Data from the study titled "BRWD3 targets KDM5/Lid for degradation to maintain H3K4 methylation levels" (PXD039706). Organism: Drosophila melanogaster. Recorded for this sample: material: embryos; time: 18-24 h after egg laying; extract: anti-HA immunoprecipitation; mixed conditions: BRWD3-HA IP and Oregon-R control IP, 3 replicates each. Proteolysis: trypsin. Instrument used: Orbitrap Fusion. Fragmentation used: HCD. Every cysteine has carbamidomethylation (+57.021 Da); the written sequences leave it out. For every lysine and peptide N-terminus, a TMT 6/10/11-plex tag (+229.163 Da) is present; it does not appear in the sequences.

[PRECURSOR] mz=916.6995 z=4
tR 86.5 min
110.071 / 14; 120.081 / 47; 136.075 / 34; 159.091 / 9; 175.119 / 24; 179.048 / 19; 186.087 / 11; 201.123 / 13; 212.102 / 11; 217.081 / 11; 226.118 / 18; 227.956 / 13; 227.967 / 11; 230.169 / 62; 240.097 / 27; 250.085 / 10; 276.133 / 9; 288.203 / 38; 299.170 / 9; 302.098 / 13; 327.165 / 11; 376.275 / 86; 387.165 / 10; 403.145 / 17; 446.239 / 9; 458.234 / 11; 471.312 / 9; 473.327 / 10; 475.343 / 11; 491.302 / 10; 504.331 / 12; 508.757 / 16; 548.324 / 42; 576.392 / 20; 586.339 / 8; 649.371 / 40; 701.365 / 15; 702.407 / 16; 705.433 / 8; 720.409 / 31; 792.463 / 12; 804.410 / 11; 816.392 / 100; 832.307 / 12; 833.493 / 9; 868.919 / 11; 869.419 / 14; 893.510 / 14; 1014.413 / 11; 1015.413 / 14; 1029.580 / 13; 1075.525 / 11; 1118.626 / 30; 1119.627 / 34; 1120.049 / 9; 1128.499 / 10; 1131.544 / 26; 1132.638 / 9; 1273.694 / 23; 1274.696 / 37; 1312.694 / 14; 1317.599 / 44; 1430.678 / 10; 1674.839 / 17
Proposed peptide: GALDDDVTDADIISCVEFNHDGELLATGDK
Estimated probability: 0.90
Mods: only the fixed ones
Elemental formula: C150[13C]8H249N37[15N]2O58S
Calculated mass: 3662.7663 Da
Precursor mass error: +0.7 ppm
Matched intensity: 46%
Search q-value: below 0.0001
Assigned peaks: 376.28 -> y1, 491.30 -> y2, 548.32 -> y3, 649.37 -> y4, 720.41 -> y5, 833.49 -> y6, 1132.64 -> y9, 471.31 -> b3, 586.34 -> b4, 701.37 -> b5, 816.39 -> b6, 1131.54 -> b9, 1317.60 -> b11, 1430.68 -> b12, 302.10 -> DAD internal, 403.15 -> TDAD internal, 110.07 -> H immonium, 120.08 -> F immonium, 230.17 -> whole tag